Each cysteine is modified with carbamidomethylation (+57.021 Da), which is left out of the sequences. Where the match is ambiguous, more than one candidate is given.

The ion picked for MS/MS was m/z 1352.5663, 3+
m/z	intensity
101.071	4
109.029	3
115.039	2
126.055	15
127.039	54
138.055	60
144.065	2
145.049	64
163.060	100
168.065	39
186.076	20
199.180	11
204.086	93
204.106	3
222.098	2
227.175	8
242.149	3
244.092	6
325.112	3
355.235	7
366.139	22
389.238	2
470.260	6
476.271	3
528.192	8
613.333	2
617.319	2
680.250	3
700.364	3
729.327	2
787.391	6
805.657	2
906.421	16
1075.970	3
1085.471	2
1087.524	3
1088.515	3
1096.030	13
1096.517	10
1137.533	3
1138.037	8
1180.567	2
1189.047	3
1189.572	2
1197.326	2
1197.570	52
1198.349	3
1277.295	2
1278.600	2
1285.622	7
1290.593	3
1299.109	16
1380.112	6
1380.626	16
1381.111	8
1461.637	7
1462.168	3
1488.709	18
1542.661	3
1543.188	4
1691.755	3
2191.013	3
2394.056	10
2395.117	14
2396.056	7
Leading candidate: ILQDFSSDPSSN(HexNAc2Hex9)LSSHSLEK - fairly confident, 90%
Elemental formula: C163H263N27O91
Calculated monoisotopic mass: 4054.6782 Da
Error: -0.3 ppm
Intensity explained: 51%
Source protein: Extracellular serine/threonine protein kinase FAM20C (FAM20C, Q8IXL6)
Location: 90-109
Protein's organism: Homo sapiens
Measured neutral mass: 4054.677 Da
Stretches of unproven order: S6-D8, P9-L13, L18-K20
Fragment annotation:
101.071 imm. Q
138.055 HexNAc fragment
144.065 HexNAc fragment
168.065 HexNAc-2H2O
186.076 HexNAc-H2O
199.180 a2+
204.086 HexNAc
227.175 b2+
242.149 internal-LQ
244.092 internal-QD
355.235 b3+
366.139 HexHexNAc
389.238 y3+
470.260 b4+
476.271 y4+
528.192 Hex2HexNAc
613.333 y5+
617.319 b5+
700.364 y6+
787.391 y7+
906.421 b8+
1096.030 Y0++
1197.570 Y1++
1285.622 y12+
1299.109 Y2++
1380.112 Y3++
2191.013 Y0+

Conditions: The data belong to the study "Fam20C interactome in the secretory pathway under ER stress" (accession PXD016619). The sample was prepared from Homo sapiens. Proteins were subjected to digestion with trypsin. The measurements used Q Exactive as the mass spectrometer and HCD for fragmentation.